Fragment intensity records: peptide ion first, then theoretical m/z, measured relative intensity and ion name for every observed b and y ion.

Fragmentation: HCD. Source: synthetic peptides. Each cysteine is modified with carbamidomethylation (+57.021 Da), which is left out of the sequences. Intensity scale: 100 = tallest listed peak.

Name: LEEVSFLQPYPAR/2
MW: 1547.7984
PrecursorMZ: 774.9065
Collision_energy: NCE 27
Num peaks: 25
175.1190 3 y1
243.1339 39 b2
246.1561 1 y2
343.2088 22 y3
372.1765 44 b3
471.2449 10 b4
496.2716 1 y8++
506.2722 4 y4
539.7877 1 y9++
558.2770 6 b5
603.3250 100 y5
653.8431 1 y11++
705.3454 7 b6
718.3644 1 y12++
731.3835 43 y6
818.4294 6 b7
844.4676 36 y7
946.4880 4 b8
991.5359 28 y8
1043.5408 1 b9
1078.5680 68 y9
1177.6365 17 y10
1206.6041 1 b10
1306.6790 18 y11
1435.7216 1 y12

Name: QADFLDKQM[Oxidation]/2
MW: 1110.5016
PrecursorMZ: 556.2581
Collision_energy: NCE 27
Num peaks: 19
166.0532 34 y1
200.1030 20 b2
294.1118 17 y2
315.1299 11 b3
325.6625 2 y5++
399.1967 5 y6++
409.7058 1 b7++
422.2068 25 y3
456.7102 2 y7++
462.1983 5 b4
473.7351 1 b8++
492.2288 1 y8++
537.2337 100 y4
575.2824 3 b5
650.3178 74 y5
797.3862 24 y6
818.4043 14 b7
912.4131 45 y7
983.4503 10 y8

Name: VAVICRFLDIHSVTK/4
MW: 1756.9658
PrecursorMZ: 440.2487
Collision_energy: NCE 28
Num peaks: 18
147.1128 26 y1
171.1128 60 b2
248.1605 19 y2
270.1812 5 b3
286.1635 36 y5++
342.7056 83 y6++
400.2191 5 y7++
434.2609 28 y4
496.9379 46 y12+++
529.9607 97 y13+++
530.2953 83 y9++
553.6398 52 y14+++
571.3198 22 y5
684.4039 13 y6
688.3612 58 y11++
744.9032 100 y12++
794.4374 6 y13++
799.4308 8 y7

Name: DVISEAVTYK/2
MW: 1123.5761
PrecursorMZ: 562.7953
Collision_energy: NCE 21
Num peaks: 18
147.1128 2 y1
215.1026 66 b2
310.1761 4 y2
328.1867 25 b3
399.2056 1 y7++
411.2238 11 y3
415.2187 6 b4
455.7477 50 y8++
505.2819 1 y9++
510.2922 6 y4
544.2613 1 b5
581.3293 11 y5
615.2985 4 b6
710.3719 16 y6
714.3668 3 b7
797.4039 100 y7
815.4146 2 b8
910.4880 88 y8

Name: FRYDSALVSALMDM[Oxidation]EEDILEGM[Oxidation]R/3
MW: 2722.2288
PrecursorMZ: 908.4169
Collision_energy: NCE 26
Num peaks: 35
175.1190 25 y1
322.1544 15 y2
379.1758 94 y3
427.2138 13 b7++
476.7480 9 b8++
508.2184 81 y4
520.2640 11 b9++
555.7825 14 b10++
582.2671 10 b4
612.3246 15 b11++
621.3025 100 y5
627.7707 19 y10++
677.8448 8 b12++
734.3865 20 y6
740.3362 29 b6
750.8044 9 y12++
807.3464 17 y13++
849.4135 51 y7
853.4203 62 b7
873.3973 13 b15++
952.4887 85 b8
978.4561 44 y8
995.4321 24 b17++
1039.5208 29 b9
1051.9741 11 b18++
1107.4987 34 y9
1108.5161 21 b19++
1110.5579 89 b10
1223.6418 54 b11
1254.5341 19 y10
1354.6824 37 b12
1369.5610 60 y11
1469.7094 11 b13
1500.6014 36 y12
1613.6855 12 y13

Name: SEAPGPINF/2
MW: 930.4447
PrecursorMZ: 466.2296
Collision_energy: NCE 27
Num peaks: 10
166.0863 100 y1
217.0819 32 b2
280.1292 13 y2
288.1190 12 b3
442.1932 12 b5
490.2660 5 y4
539.2460 6 b6
644.3402 20 y6
652.3301 12 b7
715.3774 7 y7

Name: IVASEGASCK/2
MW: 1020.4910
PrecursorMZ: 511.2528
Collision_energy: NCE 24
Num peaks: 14
147.1128 2 y1
213.1598 45 b2
284.1969 8 b3
307.1435 2 y2
371.2289 2 b4
394.1755 3 y3
405.1765 3 y8++
454.7108 2 y9++
465.2126 1 y4
522.2341 10 y5
651.2767 7 y6
738.3087 17 y7
809.3458 100 y8
908.4142 9 y9

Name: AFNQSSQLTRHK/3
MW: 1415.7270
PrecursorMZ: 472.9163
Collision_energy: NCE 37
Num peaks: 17
147.1128 30 y1
219.1128 37 b2
284.1717 29 y2
333.1557 3 b3
391.7352 2 y6++
435.2512 15 y7++
440.2728 30 y3
478.7672 23 y8++
541.3205 69 y4
542.7965 11 y9++
599.8180 30 y10++
654.4045 91 y5
673.3522 14 y11++
782.4631 44 y6
869.4952 51 y7
956.5272 100 y8
1084.5858 4 y9

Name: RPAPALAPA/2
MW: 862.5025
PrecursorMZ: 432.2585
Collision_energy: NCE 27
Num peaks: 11
187.1077 97 y2
254.1611 1 b2
258.1448 6 y3
303.6897 1 b6++
325.1983 1 b3
339.2083 2 b7++
387.7347 1 b8++
493.2881 5 b5
606.3722 19 b6
677.4093 100 b7
774.4621 1 b8

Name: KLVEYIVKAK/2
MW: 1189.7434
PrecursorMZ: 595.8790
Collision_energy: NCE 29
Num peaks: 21
147.1128 16 y1
218.1499 28 y2
242.1863 19 b2
341.2547 16 b3
346.2449 22 y3
425.7553 1 y7++
445.3133 17 y4
470.2973 8 b4
475.2895 4 y8++
522.8262 12 b9++
531.8315 13 y9++
558.3973 12 y5
633.3607 10 b5
721.4607 32 y6
746.4447 16 b6
845.5131 27 b7
850.5033 48 y7
949.5717 100 y8
973.6081 10 b8
1044.6451 15 b9
1062.6558 59 y9